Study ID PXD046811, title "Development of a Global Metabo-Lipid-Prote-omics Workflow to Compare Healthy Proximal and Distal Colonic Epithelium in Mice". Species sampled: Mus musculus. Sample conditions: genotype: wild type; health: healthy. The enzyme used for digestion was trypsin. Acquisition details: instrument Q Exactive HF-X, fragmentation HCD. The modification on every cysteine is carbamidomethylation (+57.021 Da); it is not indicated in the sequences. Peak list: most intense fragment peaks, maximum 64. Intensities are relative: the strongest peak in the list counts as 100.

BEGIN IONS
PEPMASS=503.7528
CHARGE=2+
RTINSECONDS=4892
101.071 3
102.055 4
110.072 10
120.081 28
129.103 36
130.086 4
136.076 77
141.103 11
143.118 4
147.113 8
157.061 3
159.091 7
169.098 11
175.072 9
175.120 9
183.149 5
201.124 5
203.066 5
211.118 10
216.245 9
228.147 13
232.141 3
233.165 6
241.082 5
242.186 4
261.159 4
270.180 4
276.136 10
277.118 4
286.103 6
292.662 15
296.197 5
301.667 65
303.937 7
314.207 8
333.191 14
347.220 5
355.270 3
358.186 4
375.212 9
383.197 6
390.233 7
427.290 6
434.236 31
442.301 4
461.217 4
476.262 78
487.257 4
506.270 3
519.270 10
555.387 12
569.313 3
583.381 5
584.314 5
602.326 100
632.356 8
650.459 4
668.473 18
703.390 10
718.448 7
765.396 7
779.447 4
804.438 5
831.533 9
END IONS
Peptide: DSTALWWK
Estimated confidence: good, 90%
Not ruled out: none close
Mods: none
Calculated monoisotopic mass: 1005.4920 Da
Bonds covered: 6 of 7
Protein: Sucrase-isomaltase, intestinal (Mgam, A0A571BF69)
Location: 1362-1369
Stretches of unproven order: D1-S2
Matched peaks: 147.113 y1, 333.191 y2, 519.270 y3, 632.356 y4, 703.390 y5, 804.438 y6, 203.066 b2, 129.103 y1-H2O, 130.086 y1-NH3, 286.103 b3-H2O, 175.072 a2, 159.091 imm(W)